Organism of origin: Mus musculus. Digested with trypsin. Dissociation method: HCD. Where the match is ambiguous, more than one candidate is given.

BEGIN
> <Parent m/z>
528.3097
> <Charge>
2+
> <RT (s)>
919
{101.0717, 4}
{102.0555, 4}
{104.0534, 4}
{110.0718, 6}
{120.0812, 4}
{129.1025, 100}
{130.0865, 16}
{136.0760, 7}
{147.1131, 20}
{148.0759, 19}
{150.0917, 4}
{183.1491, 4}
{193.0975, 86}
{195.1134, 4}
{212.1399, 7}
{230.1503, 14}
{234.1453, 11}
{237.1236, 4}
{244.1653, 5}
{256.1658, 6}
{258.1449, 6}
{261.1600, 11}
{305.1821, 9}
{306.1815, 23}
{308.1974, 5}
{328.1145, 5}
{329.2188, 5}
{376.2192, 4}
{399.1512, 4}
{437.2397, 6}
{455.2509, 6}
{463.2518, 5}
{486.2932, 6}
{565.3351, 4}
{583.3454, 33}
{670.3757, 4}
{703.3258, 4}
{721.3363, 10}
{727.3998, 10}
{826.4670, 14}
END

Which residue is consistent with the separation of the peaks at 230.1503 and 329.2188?
Observed 99.0685, residue mass 99.0684, matched to valine (V).

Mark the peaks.
102.06 [imm. E], 129.10 [y1-H2O], 130.09 [y1-NH3], 147.11 [y1], 212.14 [b2-H2O], 230.15 [b2], 258.14 [y2-H2O], 308.20 [PPL internal], 329.22 [b3], 437.24 [PPLE internal], 486.29 [y4], 565.34 [y5-H2O], 583.35 [y5], 670.38 [y6], 727.40 [y7], 826.47 [y8]

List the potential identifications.
TKVGSPPLEK
Estimated confidence: 99%

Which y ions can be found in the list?
y1, y4, y5, y6, y7 and y8.

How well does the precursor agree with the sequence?
Calc. m/z 528.3084, error +2.4 ppm.